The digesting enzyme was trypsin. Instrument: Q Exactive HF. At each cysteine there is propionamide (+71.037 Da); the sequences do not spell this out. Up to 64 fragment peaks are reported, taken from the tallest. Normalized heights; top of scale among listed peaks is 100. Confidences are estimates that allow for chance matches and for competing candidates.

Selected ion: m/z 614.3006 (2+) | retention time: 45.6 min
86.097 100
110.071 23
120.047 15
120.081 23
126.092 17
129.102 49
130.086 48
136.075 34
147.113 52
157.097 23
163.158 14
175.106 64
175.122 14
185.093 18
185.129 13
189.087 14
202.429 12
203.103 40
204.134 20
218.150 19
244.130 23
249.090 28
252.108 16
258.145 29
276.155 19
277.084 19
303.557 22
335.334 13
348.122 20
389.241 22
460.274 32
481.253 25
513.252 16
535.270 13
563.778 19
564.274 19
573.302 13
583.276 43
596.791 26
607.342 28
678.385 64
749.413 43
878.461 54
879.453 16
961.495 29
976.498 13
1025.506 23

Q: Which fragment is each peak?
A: 86.097: immonium L/I | 120.081: immonium F | 129.102: y1-H2O+ | 130.086: y1-NH3+ | 147.113: y1+ | 175.106: a2+ | 185.093: b2-H2O+ | 185.129: internal-AL | 203.103: b2+ | 249.090: internal-TM(+15.99) | 258.145: y2-H2O+ | 276.155: y2+ | 277.084: internal-M(+15.99)E | 348.122: internal-M(+15.99)EA | 389.241: y3+ | 460.274: y4+ | 481.253: y9-CH4SO++ | 513.252: y9++ | 563.778: y10++ | 607.342: y5+ | 678.385: y6+ | 749.413: y7+ | 878.461: y8+ | 961.495: y9-CH4SO+ | 1025.506: y9+

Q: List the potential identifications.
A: TTM(+15.99)EAAFALEK (almost certain, 99%)

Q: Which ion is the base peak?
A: That's immonium L/I at m/z 86.097, in other words the immonium ion of leucine or isoleucine.

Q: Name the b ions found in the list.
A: b2.

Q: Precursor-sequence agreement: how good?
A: Since the calculated m/z is 614.2999, the error works out to +1.1 ppm.